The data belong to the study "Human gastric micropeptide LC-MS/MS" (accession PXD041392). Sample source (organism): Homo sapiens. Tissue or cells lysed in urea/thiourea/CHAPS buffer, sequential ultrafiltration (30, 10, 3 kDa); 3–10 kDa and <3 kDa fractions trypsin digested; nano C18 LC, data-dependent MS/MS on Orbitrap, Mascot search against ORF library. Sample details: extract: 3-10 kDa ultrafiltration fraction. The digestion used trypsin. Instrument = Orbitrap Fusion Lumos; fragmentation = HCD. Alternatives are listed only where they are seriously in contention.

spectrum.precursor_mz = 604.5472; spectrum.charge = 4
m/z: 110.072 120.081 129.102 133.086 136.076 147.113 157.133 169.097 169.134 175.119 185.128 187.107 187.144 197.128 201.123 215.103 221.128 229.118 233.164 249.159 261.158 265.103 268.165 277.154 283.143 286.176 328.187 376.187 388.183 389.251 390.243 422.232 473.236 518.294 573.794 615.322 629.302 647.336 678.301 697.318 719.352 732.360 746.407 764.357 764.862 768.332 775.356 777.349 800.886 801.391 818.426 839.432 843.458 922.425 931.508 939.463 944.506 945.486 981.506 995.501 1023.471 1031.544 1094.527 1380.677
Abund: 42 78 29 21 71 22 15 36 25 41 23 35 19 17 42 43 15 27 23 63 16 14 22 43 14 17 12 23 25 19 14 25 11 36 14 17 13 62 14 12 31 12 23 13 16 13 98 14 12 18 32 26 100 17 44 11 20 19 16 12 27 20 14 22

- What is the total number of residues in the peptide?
  20 amino acid residues.

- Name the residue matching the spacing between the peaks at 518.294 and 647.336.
  The peaks are 129.042 apart, matching glutamate (E) with residue mass 129.043.

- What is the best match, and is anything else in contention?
  VDLFYLHM(+15.99)PDHSTPVEETLR
Assignment confidence: 99%

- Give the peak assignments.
  - 175.119: y1
- 389.251: y3
- 518.294: y4
- 647.336: y5
- 746.407: y6
- 843.458: y7
- 422.232: y7²⁺
- 944.506: y8
- 1031.544: y9
- 1380.677: y12
- 764.357: y13²⁺
- 215.103: b2
- 328.187: b3
- 732.360: y13-CH4SO²⁺
- 187.107: a2
- 376.187: int DLF
- 110.072: Imm-H
- 120.081: Imm-F
- 136.076: Imm-Y
- 764.862: y13²⁺ 13C

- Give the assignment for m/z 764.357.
  That peak, m/z 764.357, is y13²⁺: the last 13 residues (MPDHSTPVEETLR), charge 2+.

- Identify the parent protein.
  Aldo-keto reductase family 7 member A3 (AKR7A3, O95154), residues 107 to 126.